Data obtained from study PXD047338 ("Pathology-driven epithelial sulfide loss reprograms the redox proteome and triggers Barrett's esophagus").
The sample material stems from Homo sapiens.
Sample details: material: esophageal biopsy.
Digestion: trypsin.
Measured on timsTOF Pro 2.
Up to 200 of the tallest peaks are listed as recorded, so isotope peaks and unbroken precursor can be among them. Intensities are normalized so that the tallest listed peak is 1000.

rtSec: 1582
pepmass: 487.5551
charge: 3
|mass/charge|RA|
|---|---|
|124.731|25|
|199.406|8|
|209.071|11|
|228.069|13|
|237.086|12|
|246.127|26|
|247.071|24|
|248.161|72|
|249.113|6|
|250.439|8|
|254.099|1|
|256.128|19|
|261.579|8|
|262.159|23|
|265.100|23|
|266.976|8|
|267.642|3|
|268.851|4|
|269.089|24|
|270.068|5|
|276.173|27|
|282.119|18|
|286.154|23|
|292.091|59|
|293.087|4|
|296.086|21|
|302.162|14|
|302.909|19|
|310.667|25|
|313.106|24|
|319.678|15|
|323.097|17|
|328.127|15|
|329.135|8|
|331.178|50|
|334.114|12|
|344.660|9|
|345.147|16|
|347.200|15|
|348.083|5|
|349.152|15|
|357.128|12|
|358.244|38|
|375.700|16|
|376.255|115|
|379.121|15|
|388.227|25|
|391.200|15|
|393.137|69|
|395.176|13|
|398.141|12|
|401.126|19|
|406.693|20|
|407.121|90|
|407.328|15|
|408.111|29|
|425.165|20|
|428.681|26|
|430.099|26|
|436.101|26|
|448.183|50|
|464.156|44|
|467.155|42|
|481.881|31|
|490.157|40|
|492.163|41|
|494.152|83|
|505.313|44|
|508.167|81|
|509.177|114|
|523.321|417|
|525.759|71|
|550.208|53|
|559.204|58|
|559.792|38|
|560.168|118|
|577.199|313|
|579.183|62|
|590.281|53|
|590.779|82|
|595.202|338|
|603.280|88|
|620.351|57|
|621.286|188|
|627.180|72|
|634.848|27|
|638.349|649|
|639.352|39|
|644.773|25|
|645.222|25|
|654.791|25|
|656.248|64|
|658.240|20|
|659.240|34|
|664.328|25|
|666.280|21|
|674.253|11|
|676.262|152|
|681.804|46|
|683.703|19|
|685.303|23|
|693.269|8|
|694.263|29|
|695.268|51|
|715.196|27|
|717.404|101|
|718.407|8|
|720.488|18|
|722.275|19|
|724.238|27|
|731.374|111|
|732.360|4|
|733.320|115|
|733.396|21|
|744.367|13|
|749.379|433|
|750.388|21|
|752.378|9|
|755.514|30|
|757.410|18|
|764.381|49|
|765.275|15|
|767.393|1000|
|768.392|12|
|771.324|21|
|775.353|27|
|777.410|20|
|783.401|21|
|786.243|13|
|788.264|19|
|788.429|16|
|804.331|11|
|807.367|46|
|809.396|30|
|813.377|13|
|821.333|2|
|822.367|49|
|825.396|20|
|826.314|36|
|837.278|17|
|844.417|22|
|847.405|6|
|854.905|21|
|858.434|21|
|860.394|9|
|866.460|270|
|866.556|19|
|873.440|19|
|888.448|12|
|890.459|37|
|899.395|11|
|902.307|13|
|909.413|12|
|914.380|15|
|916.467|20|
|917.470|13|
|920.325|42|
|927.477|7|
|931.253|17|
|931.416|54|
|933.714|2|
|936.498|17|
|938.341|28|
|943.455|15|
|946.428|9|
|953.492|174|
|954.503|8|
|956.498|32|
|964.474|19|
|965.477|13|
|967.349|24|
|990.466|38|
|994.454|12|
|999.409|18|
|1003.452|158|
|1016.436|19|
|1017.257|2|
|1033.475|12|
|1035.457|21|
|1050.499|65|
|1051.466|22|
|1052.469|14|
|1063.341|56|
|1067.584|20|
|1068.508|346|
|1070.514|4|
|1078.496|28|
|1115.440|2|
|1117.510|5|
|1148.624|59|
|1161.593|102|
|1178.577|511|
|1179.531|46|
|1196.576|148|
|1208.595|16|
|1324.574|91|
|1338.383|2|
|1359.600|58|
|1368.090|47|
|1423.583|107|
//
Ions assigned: 248.161 (y2 +TK) | 376.255 (y3 +K) | 523.321 (y4 +F) | 638.349 (y5 +D) | 319.678 (y5++) | 767.393 (y6 +E) | 866.460 (y7 +V) | 953.492 (y8 +S) | 1068.508 (y9 +D) | 1196.576 (y10 +Q) | 1359.600 (y11 +M(diox)) | 393.137 (b3 +TM(diox)Q) | 508.167 (b4 +D) | 595.202 (b5 +S) | 694.263 (b6 +V) | 938.341 (b8 +ED) | 358.244 (y3-H2O) | 505.313 (y4-H2O) | 310.667 (y5-H2O++) | 749.379 (y6-H2O) | 1050.499 (y9-H2O) | 525.759 (y9-H2O++) | 1178.577 (y10-H2O) | 1179.531 (y10-NH3) | 590.281 (y10-NH3++) | 247.071 (b2-H2O) | 490.157 (b4-H2O) | 577.199 (b5-H2O) | 676.262 (b6-H2O) | 920.325 (b8-H2O) | 237.086 (a2) | 481.881 (prec-NH3+++) | 407.121 (internal-M(diox)QD) | 494.152 (internal-M(diox)QDS) | 639.352 (y5 13C) | 750.388 (y6-H2O 13C) | 768.392 (y6 13C) | 954.503 (y8 13C)
Plausible peptides:
1. TM(diox)QDSVEDFKTK - highly likely
Mods: dioxidation on M2; Molecular formula: C60H97N15O25S; Calculated monoisotopic mass: 1459.6501 Da; Matched intensity: 56%; Bond coverage: 10 of 11; Species: Homo sapiens; Neutral mass: 1459.643 Da; Order taken from the database: T11-K12